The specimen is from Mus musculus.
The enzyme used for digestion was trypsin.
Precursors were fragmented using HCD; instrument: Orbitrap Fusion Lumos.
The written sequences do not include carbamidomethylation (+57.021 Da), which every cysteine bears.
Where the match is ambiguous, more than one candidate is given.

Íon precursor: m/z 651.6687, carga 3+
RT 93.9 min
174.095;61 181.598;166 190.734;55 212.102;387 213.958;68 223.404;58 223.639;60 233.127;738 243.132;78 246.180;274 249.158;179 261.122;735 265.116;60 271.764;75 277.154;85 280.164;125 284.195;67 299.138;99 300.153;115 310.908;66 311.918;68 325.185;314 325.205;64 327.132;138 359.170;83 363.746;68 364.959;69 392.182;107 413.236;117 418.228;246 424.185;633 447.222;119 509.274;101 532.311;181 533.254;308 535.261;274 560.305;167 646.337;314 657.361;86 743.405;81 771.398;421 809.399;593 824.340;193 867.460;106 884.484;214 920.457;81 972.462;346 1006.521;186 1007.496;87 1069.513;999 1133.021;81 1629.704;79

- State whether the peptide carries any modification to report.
  The answer is no.

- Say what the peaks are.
  internal PN at 212.102, internal PY-CO at 233.127, internal LE at 243.132, y2 at 246.180, internal YI-CO at 249.158, internal PY at 261.122, internal YI at 277.154, b3 at 284.195, internal YY-CO at 299.138, internal GLE at 300.153, internal PNL at 325.185, internal YY at 327.132, internal FPN at 359.170, internal YID at 392.182, b4 at 413.236, y4 at 418.228, internal PYY at 424.185, internal GLEF at 447.222, a5 at 532.311, y5 at 533.254, y9(2+) at 535.261, b5 at 560.305, y6 at 646.337, b6 at 657.361, a7 at 743.405, b7 at 771.398, y7 at 809.399, b8-NH3 at 867.460, b8 at 884.484, y16(2+) at 920.457, y8 at 972.462, y9 at 1069.513

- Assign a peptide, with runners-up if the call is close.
  LGLEFPNLPYYIDGDVK - 99%

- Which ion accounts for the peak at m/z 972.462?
  What appears at m/z 972.462 is y8, namely the last 8 residues (YYIDGDVK), charge 1+.

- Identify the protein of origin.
  Glutathione S-transferase class-mu 26 kDa isozyme (P08515, Schistosoma japonicum), residues 48 to 64.